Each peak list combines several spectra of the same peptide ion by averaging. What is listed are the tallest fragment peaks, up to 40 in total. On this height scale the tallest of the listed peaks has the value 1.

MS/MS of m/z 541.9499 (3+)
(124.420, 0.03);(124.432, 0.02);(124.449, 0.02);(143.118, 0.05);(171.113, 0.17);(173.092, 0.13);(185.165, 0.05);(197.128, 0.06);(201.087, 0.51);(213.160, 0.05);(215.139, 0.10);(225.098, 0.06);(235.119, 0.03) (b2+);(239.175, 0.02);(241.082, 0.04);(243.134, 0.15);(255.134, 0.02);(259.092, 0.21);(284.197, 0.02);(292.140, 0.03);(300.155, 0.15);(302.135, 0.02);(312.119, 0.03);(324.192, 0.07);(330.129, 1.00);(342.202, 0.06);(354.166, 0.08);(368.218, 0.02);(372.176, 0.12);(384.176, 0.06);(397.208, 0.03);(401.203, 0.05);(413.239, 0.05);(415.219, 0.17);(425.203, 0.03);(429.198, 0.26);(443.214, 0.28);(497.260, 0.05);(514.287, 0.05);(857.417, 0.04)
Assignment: PHVNVGT(+57.02)IGHVDHGK, about even

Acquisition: The sample was prepared from Escherichia coli. The experiment used HCD for fragmentation.